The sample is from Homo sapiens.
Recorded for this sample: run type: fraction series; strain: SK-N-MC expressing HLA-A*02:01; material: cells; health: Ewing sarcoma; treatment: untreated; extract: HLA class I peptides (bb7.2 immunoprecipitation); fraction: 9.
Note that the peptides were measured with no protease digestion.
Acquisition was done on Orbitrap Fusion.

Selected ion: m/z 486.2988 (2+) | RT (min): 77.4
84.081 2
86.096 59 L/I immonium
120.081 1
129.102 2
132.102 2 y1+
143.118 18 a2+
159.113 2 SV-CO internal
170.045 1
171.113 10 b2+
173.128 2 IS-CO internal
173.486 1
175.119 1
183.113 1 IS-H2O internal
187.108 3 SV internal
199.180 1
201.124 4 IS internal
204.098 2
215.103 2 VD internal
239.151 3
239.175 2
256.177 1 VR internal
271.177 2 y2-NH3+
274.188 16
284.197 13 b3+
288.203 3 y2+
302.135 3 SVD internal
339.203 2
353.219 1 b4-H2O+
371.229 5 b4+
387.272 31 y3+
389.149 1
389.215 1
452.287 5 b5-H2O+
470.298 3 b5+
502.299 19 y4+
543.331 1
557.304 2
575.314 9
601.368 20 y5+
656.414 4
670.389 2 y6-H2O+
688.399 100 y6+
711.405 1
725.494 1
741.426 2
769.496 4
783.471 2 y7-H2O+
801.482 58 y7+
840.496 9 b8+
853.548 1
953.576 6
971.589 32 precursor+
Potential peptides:
* GLISVDVRI (confidence 99%)
Elemental formula: C43H78N12O13; Theoretical neutral mass: 970.5811 Da; Explained intensity: 86%; Bond coverage: 7 of 8; Protein: General transcription factor 3C polypeptide 1 (GTF3C1, Q12789); Precursor neutral mass: 970.583 Da